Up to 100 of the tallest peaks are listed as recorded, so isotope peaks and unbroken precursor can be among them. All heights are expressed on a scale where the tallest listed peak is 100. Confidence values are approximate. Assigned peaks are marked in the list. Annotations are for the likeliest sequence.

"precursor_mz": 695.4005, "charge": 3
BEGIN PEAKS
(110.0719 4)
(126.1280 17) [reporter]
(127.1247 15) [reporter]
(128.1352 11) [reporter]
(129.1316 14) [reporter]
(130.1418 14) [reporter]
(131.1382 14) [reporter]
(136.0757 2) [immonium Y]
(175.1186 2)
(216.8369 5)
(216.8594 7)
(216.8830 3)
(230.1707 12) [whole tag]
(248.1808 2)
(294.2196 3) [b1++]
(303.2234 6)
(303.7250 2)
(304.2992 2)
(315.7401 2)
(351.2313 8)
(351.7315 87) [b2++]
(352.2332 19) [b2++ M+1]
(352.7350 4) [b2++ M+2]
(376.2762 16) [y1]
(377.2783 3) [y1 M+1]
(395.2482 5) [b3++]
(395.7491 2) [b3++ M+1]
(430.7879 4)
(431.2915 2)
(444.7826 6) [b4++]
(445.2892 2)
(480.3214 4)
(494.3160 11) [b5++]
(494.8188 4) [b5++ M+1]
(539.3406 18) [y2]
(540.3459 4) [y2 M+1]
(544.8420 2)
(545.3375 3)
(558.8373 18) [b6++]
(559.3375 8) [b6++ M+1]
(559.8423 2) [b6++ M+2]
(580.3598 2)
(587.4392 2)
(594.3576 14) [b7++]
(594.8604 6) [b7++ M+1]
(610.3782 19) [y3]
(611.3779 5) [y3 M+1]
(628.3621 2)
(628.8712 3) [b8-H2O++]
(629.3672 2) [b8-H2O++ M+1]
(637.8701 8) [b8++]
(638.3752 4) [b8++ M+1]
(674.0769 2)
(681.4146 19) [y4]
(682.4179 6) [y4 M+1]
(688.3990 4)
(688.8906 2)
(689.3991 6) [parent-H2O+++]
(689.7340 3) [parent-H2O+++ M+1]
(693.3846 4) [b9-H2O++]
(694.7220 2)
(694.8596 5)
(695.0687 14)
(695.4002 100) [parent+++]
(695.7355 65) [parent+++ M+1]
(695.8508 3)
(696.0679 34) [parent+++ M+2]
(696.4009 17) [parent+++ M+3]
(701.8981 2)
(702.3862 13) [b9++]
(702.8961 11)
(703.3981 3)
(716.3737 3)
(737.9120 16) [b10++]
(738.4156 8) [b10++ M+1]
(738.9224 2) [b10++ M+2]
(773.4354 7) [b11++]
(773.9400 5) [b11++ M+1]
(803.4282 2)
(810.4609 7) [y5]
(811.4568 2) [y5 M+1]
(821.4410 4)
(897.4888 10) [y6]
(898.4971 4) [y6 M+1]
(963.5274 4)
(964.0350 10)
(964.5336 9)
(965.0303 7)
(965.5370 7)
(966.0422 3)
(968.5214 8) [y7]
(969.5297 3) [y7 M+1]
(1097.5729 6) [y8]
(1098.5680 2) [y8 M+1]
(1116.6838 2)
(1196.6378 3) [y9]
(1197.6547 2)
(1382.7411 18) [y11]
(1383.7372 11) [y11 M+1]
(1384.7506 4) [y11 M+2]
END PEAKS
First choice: [TMT6plex]-K[TMT6plex]N[Deamidated]SVVEASEAAYK[TMT6plex]
Certainty: 0.99
Modifications: a TMT 6/10/11-plex tag on the N-terminus, a TMT 6/10/11-plex tag on K1, deamidation on N2 and a TMT 6/10/11-plex tag on K13
Calculated mass: 2083.1770 Da
Precursor mass error: +1.3 ppm
Matched intensity: 82%
Bond coverage: 12 of 12
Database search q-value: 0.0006
Protein: 14-3-3 protein eta (Ywhah, P68511)
Neutral mass: 2083.180 Da
Residues the ladder does not order: none

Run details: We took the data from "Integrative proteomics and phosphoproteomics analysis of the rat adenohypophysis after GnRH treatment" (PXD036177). The analysed material came from Rattus norvegicus. The sample: material: adenohypophysis; multiplexed conditions: negative control and GnRH (gonadorelin) treated. Proteolysis: trypsin. MS/MS on Q Exactive HF, fragmentation by HCD.